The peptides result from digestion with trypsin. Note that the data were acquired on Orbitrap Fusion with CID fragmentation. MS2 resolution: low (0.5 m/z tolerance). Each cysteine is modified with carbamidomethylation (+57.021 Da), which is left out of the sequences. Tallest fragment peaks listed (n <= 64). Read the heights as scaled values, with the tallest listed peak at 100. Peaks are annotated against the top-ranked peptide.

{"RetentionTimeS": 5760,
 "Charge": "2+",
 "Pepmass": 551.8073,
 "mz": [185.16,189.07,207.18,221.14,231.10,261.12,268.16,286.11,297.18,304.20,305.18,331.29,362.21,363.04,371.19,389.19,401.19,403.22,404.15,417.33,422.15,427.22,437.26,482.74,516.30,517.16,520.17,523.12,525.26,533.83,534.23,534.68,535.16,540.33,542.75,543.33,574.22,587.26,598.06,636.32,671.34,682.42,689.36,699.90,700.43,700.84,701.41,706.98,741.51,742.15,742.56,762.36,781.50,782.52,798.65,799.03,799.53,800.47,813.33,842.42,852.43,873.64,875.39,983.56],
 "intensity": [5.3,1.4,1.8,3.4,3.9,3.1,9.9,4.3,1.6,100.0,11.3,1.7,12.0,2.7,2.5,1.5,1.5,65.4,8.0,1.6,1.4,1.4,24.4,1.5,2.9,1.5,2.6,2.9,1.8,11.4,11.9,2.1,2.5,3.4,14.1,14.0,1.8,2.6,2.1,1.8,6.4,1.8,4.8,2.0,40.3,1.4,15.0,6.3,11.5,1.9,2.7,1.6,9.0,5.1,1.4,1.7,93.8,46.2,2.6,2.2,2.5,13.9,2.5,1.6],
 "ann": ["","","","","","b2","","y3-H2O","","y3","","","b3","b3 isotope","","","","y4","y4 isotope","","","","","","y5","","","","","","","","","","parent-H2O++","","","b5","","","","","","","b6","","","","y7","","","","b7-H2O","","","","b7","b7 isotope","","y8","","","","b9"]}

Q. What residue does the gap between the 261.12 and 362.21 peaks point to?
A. The gap is 101.09, which matches threonine (T), residue mass 101.05.

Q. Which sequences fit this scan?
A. LFTPQLVPST, very high

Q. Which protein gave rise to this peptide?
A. SET domain-containing protein (AB1Y20_018662, A0AB34JSF1), residues 428 to 437.

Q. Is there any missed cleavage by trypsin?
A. No missed cleavages.